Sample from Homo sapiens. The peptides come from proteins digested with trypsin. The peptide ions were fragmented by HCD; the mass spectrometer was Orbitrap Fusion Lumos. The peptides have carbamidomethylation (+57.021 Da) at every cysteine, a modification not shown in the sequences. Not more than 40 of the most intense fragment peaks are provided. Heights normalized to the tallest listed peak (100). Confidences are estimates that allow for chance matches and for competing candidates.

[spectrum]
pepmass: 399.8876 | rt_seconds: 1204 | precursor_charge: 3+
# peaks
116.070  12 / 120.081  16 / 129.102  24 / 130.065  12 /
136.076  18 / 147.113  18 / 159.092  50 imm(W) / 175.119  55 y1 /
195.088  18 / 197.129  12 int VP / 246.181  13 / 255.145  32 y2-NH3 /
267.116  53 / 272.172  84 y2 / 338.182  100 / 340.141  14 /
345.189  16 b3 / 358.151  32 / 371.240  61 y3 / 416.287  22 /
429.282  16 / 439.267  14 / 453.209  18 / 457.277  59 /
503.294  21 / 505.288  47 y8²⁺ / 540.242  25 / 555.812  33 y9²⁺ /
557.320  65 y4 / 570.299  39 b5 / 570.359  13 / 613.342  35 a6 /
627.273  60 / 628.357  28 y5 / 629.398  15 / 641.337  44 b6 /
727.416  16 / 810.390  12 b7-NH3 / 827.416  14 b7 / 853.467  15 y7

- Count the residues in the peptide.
  The peptide is 10 residues long.

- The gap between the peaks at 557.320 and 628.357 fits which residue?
  The gap is 71.037, which matches alanine (A), residue mass 71.037.

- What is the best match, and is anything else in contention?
  STRPQAWVPR
Est. probability: 0.99
Lower-ranked matches: nothing close
Probably mixed in: KGTGLLSSDYR (3+), giving y2 338.182, y3 453.209, b5 457.277, y4 540.242, b6 570.359, y5 627.273